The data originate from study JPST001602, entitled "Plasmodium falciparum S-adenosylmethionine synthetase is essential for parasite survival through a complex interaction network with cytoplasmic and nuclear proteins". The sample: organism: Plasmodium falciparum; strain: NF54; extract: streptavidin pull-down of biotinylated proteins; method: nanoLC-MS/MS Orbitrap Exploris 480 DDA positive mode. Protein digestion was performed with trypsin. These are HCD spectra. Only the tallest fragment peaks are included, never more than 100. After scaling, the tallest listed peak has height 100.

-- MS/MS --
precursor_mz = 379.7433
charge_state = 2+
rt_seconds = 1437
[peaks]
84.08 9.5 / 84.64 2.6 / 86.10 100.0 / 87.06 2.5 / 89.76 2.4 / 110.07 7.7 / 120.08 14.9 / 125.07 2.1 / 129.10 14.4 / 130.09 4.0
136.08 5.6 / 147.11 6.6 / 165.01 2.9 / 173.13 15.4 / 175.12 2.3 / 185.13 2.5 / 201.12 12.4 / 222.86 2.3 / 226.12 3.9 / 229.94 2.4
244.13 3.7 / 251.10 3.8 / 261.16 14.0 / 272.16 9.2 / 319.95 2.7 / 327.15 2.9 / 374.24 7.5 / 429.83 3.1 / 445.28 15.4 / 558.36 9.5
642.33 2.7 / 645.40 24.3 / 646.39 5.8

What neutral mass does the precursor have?
757.472 Da, from (m/z − 1.00728) × 2.

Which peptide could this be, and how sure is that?
ISIALNK
Est. probability: 99%
Competing matches: -

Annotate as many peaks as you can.
84.08 -> imm(K-NH3), 86.10 -> imm(L/I), 87.06 -> imm(N), 129.10 -> y1-H2O, 130.09 -> y1-NH3, 147.11 -> y1, 173.13 -> a2, 201.12 -> b2, 244.13 -> y2-NH3, 261.16 -> y2, 272.16 -> internal-SIA, 374.24 -> y3, 445.28 -> y4, 558.36 -> y5, 645.40 -> y6